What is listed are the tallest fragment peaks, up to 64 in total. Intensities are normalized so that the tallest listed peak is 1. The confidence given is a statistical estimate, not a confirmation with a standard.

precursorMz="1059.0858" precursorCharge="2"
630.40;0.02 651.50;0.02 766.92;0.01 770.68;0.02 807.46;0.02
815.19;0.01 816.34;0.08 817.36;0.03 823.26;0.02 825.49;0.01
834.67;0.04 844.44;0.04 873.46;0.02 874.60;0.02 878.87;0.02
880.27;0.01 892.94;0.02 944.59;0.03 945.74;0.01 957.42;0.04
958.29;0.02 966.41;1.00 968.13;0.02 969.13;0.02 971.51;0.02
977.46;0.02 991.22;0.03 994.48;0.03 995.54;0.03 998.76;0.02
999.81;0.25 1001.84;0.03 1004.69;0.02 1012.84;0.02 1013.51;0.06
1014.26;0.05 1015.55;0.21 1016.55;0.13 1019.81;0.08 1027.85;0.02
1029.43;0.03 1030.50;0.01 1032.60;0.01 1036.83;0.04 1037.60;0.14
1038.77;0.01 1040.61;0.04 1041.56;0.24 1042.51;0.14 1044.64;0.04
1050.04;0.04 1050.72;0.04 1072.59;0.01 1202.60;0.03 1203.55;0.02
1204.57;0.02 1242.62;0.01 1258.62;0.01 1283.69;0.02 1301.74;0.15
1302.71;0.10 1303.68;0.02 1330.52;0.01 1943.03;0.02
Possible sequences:
1) ADFVLNRPPYSSGQILLAR (confidence 0.99)
PTMs: none; Explained intensity: 39%; Backbone bonds with an ion: 5 of 18; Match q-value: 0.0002; From protein: 3-isopropylmalate dehydratase small subunit (leuD, A0A1E7YTP3); Protein's organism: Acidithiobacillus caldus; Measured neutral mass: 2116.157 Da
Matched peaks:
630.40;0.02(?) 651.50;0.02(?) 766.92;0.01(?) 770.68;0.02(y7) 807.46;0.02(?)
815.19;0.01(?) 816.34;0.08(b7) 817.36;0.03(b7 iso1) 823.26;0.02(?) 825.49;0.01(?)
834.67;0.04(?) 844.44;0.04(?) 873.46;0.02(?) 874.60;0.02(?) 878.87;0.02(?)
880.27;0.01(?) 892.94;0.02(?) 944.59;0.03(y9) 945.74;0.01(y9 iso1) 957.42;0.04(?)
958.29;0.02(?) 966.41;1.00(y17 2+) 968.13;0.02(?) 969.13;0.02(?) 971.51;0.02(?)
977.46;0.02(?) 991.22;0.03(?) 994.48;0.03(?) 995.54;0.03(?) 998.76;0.02(?)
999.81;0.25(?) 1001.84;0.03(?) 1004.69;0.02(?) 1012.84;0.02(?) 1013.51;0.06(?)
1014.26;0.05(?) 1015.55;0.21(?) 1016.55;0.13(?) 1019.81;0.08(?) 1027.85;0.02(?)
1029.43;0.03(?) 1030.50;0.01(?) 1032.60;0.01(?) 1036.83;0.04(?) 1037.60;0.14(?)
1038.77;0.01(?) 1040.61;0.04(?) 1041.56;0.24(?) 1042.51;0.14(?) 1044.64;0.04(?)
1050.04;0.04(p-H2O 2+) 1050.72;0.04(?) 1072.59;0.01(?) 1202.60;0.03(?) 1203.55;0.02(?)
1204.57;0.02(y11) 1242.62;0.01(?) 1258.62;0.01(?) 1283.69;0.02(?) 1301.74;0.15(y12)
1302.71;0.10(y12 iso1) 1303.68;0.02(?) 1330.52;0.01(?) 1943.03;0.02(?)

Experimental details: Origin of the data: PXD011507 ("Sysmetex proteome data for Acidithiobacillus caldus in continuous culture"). Sampled organism(s): Acidithiobacillus caldus. Experimental condition: strain: DSM 8584; genome: GCF_000175575.2; setting: axenic continuous culture, 38 °C; medium: Mackintosh basal salt medium with 5 mM potassium tetrathionate, pH 2.0. Digestion enzyme: trypsin. Measured on LTQ Orbitrap Elite (CID). Fragment m/z values are accurate only to about 0.5.